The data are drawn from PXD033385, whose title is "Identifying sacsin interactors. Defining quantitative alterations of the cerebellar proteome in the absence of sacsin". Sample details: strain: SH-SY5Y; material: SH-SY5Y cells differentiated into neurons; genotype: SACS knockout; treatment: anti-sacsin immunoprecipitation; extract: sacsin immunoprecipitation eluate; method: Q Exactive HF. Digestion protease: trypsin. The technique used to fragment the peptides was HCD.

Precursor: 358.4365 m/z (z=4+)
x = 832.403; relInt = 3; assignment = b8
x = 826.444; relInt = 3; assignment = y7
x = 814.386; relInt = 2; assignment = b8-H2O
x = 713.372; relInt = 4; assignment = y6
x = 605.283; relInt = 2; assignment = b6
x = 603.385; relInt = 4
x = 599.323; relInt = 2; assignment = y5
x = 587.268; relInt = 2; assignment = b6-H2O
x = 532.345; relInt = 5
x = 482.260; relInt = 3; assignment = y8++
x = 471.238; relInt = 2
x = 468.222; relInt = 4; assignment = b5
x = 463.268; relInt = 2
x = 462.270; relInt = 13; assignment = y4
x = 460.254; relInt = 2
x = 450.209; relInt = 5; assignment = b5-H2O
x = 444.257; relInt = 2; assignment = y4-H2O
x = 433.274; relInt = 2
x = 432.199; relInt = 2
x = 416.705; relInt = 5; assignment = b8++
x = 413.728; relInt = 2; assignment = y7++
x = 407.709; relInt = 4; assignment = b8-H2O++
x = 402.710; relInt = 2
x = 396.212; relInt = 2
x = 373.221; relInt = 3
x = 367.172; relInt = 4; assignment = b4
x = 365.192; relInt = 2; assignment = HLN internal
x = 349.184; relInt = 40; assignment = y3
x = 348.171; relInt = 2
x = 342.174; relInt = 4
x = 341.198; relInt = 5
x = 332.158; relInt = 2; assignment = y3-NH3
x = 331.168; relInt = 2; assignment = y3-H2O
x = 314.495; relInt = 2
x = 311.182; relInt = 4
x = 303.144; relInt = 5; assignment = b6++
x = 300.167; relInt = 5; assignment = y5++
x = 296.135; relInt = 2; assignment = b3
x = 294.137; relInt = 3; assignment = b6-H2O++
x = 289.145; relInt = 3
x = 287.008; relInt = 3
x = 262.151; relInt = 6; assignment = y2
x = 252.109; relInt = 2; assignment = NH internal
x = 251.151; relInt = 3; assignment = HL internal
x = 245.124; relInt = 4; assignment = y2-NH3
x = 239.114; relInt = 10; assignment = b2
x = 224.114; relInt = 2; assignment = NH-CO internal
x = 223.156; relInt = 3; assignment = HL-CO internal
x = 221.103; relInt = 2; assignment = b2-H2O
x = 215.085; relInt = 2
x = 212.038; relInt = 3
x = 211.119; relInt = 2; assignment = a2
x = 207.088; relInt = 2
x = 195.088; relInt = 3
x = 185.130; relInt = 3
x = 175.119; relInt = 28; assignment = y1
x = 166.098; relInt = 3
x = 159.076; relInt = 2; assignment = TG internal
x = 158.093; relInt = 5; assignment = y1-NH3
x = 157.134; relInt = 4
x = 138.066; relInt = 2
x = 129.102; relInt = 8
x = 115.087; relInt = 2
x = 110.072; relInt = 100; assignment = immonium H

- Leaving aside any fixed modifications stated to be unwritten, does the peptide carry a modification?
  No, none to report.

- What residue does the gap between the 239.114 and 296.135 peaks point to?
  Subtraction gives 57.021, which matches the residue mass of glycine (G) (57.021).

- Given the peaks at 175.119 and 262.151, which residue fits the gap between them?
  The spacing of 87.032 matches serine (S), whose residue mass is 87.032.

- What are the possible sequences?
  HTGATHLNHLSSR 0.99

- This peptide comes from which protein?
  Kinesin-like protein KIF7 (KIF7, Q2M1P5, Homo sapiens), residues 204 to 216.

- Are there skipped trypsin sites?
  Missed cleavages: none.